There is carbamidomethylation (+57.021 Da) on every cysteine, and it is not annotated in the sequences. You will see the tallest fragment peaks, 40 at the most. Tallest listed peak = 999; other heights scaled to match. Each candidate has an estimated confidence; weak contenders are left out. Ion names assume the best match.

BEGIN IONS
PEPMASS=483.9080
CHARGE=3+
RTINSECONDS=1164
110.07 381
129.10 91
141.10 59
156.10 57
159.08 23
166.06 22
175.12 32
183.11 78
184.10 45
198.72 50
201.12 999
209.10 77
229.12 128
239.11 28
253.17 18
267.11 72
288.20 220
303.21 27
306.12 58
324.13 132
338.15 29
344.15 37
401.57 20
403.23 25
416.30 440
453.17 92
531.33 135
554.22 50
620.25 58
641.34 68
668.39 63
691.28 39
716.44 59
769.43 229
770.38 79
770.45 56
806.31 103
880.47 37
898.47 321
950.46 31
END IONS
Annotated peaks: 110.07 = immonium H, 129.10 = y1-H2O+, 201.12 = a2+, 209.10 = AH internal, 229.12 = b2+, 239.11 = TH internal, 267.11 = HE internal, 303.21 = y2+, 324.13 = DAH internal, 338.15 = AHE internal, 344.15 = b3+, 416.30 = y3+, 453.17 = DAHE internal, 531.33 = y4+, 668.39 = y5+, 769.43 = y6+, 880.47 = y7-H2O+, 898.47 = y7+
Sequence: DLDAHETHDIRK (99%)
PTMs: none
Observed mass: 1448.702 Da
Residues the ladder does not order: D1-L2, A4-H5, R11-K12

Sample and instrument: Biological source: Schistosoma mansoni. Sample conditions: material: esophageal fragment; time: adult, 45 days after mouse infection. Enzymatic digestion was performed using trypsin.